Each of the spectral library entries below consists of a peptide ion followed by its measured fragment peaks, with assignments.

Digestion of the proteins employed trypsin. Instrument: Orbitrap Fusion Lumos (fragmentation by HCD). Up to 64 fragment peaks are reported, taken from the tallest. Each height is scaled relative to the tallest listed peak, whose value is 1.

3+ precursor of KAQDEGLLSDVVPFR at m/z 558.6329
Mz 147.9992 Int 0.04
Mz 148.3214 Int 0.05
Mz 153.3693 Int 0.05
Mz 160.4324 Int 0.06
Mz 160.5854 Int 0.04
Mz 175.1182 Int 0.17 (y(1)+)
Mz 178.2565 Int 0.06
Mz 178.2641 Int 0.84
Mz 183.1120 Int 0.07 (b(2)-NH3+)
Mz 199.1806 Int 0.06 (int. LL-CO)
Mz 201.1224 Int 0.08 (int. LS)
Mz 204.1339 Int 0.05
Mz 210.6253 Int 0.06
Mz 213.1590 Int 0.05
Mz 217.1347 Int 0.09
Mz 227.1748 Int 0.06 (int. LL)
Mz 301.8667 Int 0.05
Mz 302.1341 Int 0.07 (int. SDV)
Mz 314.1816 Int 0.06
Mz 315.1470 Int 0.06 (b(6)++)
Mz 315.1657 Int 0.14
Mz 332.1927 Int 0.21
Mz 358.1700 Int 0.06
Mz 392.1534 Int 0.05
Mz 402.2115 Int 0.11 (y(3)-NH3+)
Mz 417.1806 Int 0.07
Mz 419.2396 Int 0.93 (y(3)+)
Mz 427.1643 Int 0.07
Mz 445.1739 Int 0.10
Mz 452.2249 Int 0.06
Mz 491.2888 Int 0.08
Mz 518.3079 Int 0.71 (y(4)+)
Mz 531.7722 Int 0.05
Mz 617.3767 Int 0.41 (y(5)+)
Mz 629.2883 Int 0.29 (b(6)+)
Mz 724.3710 Int 0.11
Mz 732.4033 Int 0.41 (y(6)+)
Mz 742.3725 Int 1.00 (b(7)+)
Mz 819.4353 Int 0.66 (y(7)+)
Mz 832.4322 Int 0.06
Mz 855.4550 Int 0.30 (b(8)+)
Mz 870.4084 Int 0.07
Mz 904.4880 Int 0.11
Mz 932.5215 Int 0.12 (y(8)+)
Mz 942.4948 Int 0.08 (b(9)+)
Mz 1039.5110 Int 0.07 (b(10)-H2O+)
Mz 1057.5140 Int 0.41 (b(10)+)
Mz 1137.2649 Int 0.06
Mz 1156.5830 Int 0.11 (b(11)+)
Match confidence: 99%

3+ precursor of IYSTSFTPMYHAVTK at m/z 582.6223
Mz 147.1123 Int 0.08 (y(1)+)
Mz 171.0757 Int 0.05
Mz 173.1277 Int 0.07
Mz 175.1182 Int 0.18
Mz 178.2620 Int 0.64
Mz 178.2714 Int 0.12
Mz 197.1280 Int 0.08
Mz 199.1797 Int 0.10
Mz 201.1227 Int 0.11 (y(4)-NH3++)
Mz 203.1020 Int 0.09
Mz 203.2733 Int 0.05
Mz 207.1120 Int 0.11
Mz 214.1548 Int 0.05
Mz 215.1382 Int 0.20
Mz 229.1164 Int 0.06
Mz 231.0967 Int 0.09
Mz 240.0972 Int 0.06
Mz 242.1490 Int 0.26
Mz 249.1228 Int 0.06
Mz 249.1588 Int 0.71 (a(2)+)
Mz 258.1070 Int 0.14
Mz 277.1535 Int 0.16 (b(2)+)
Mz 304.1282 Int 0.09
Mz 310.5436 Int 0.06
Mz 318.1438 Int 0.10
Mz 334.1385 Int 0.07
Mz 347.2019 Int 0.05
Mz 364.1864 Int 0.06 (b(3)+)
Mz 397.2071 Int 0.08
Mz 405.1768 Int 0.10
Mz 432.1638 Int 0.07
Mz 473.7426 Int 0.28 (y(8)++)
Mz 482.6882 Int 0.06
Mz 539.1857 Int 0.07
Mz 555.3238 Int 0.13 (y(5)+)
Mz 563.2841 Int 0.11
Mz 573.3213 Int 0.08
Mz 617.3386 Int 0.07
Mz 634.3193 Int 0.09
Mz 635.3222 Int 0.10
Mz 641.3206 Int 0.06 (y(11)++)
Mz 687.3001 Int 0.08
Mz 695.3344 Int 0.21
Mz 699.3290 Int 0.07 (b(6)+)
Mz 708.3671 Int 0.23
Mz 718.3897 Int 0.12 (y(6)+)
Mz 726.3492 Int 0.08 (y(13)-H2O++)
Mz 726.8610 Int 0.08
Mz 734.3739 Int 0.07
Mz 735.3613 Int 0.07 (y(13)++)
Mz 745.4211 Int 0.12
Mz 800.3698 Int 0.07
Mz 807.8853 Int 0.07 (y(14)-H2O++)
Mz 809.4163 Int 0.55
Mz 823.2127 Int 0.07
Mz 842.3990 Int 0.21
Mz 858.5045 Int 0.12
Mz 920.4951 Int 0.11
Mz 922.4987 Int 0.32
Mz 946.4793 Int 1.00 (y(8)+)
Mz 962.0150 Int 0.07
Mz 1047.5249 Int 0.26 (y(9)+)
Mz 1194.5999 Int 0.11 (y(10)+)
Mz 1281.6260 Int 0.10 (y(11)+)
Match confidence: 99%